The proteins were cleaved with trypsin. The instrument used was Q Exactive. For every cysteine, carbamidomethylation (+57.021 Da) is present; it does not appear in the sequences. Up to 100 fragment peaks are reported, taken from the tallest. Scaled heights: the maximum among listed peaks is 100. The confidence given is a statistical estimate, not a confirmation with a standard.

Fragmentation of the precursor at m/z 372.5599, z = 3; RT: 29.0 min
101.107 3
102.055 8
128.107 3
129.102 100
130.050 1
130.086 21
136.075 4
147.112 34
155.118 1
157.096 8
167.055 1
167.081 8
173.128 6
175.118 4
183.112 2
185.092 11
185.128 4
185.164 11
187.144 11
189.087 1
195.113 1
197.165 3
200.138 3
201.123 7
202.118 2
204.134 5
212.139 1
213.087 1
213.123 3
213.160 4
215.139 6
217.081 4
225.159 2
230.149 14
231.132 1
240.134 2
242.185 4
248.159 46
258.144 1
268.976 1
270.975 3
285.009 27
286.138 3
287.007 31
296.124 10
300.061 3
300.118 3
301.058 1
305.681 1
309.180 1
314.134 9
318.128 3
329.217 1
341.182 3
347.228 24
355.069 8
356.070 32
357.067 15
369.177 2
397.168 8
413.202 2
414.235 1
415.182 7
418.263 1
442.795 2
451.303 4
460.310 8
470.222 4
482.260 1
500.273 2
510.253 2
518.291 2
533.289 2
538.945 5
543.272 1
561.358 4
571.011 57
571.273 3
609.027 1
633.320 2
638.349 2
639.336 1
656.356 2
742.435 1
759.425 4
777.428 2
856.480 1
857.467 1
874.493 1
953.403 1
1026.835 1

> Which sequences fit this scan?
LKPSETLVTK
Confidence: high

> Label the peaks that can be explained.
147.112 y1 +K | 248.159 y2 +T | 347.228 y3 +V | 460.310 y4 +L | 561.358 y5 +T | 777.428 y7 +SE | 874.493 y8 +P | 242.185 b2 +LK | 656.356 b6 | 129.102 y1-H2O | 130.086 y1-NH3 | 230.149 y2-H2O | 231.132 y2-NH3 | 329.217 y3-H2O | 759.425 y7-H2O | 856.480 y8-H2O | 225.159 b2-NH3 | 638.349 b6-H2O | 639.336 b6-NH3 | 296.124 internal PSE-H2O | 300.118 internal SET-H2O | 314.134 internal PSE | 318.128 internal SET | 415.182 internal PSET | 101.107 K immonium | 102.055 E immonium

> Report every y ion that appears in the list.
y1, y2, y3, y4, y5, y7 and y8.

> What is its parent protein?
V-type ATP synthase alpha chain (atpA, A0AA87NS60, Treponema medium), residues 210 to 219.